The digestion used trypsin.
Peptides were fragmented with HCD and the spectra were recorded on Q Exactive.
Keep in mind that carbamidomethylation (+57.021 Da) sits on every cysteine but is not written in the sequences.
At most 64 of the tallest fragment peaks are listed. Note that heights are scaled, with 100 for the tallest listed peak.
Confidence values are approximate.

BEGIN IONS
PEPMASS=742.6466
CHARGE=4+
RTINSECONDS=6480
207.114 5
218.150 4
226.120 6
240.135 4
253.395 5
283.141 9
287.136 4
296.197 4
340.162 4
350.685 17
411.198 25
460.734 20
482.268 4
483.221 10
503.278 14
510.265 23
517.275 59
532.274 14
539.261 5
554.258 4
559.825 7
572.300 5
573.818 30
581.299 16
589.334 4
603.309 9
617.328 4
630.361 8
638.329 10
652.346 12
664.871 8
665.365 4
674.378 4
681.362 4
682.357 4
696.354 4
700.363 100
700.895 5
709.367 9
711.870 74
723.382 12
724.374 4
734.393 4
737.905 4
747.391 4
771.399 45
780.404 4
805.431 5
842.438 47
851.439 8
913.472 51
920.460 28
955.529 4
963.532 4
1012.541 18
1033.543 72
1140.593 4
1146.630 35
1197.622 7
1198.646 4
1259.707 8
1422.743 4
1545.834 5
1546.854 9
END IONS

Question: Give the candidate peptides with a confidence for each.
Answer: ALQGHNIADLILSAGAPGAGGAVAAAPAAGGEAK 99%

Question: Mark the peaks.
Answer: 218.150 y(2); 226.120 int GAP; 240.135 int AAP; 283.141 int GAPG; 287.136 int SAGA; 340.162 int PGAGG; 350.685 y(8) 2+; 411.198 int PGAGGA; 460.734 b(9) 2+; 483.221 int PAAGGE; 517.275 b(10) 2+; 532.274 y(6); 573.818 b(11) 2+; 603.309 y(7); 630.361 b(12) 2+; 664.871 b(13)-H2O 2+; 665.365 b(13)-NH3 2+; 682.357 y(8)-H2O; 700.363 y(8); 711.870 y(18) 2+; 734.393 b(7); 737.905 b(15) 2+; 747.391 y(19) 2+; 771.399 y(9); 805.431 b(8); 842.438 y(10); 913.472 y(11); 920.460 b(9); 1012.541 y(12); 1033.543 b(10); 1140.593 y(14); 1146.630 b(11); 1197.622 y(15); 1259.707 b(12); 1422.743 y(18); 1545.834 b(16)

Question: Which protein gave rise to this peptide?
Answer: Large ribosomal subunit protein P1 (NEMVEDRAFT_v1g186829, A7S837), residues 50 to 83.

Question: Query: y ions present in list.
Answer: y2, y6, y7, y8, y9, y10, y11, y12, y14, y15, y18 and y19.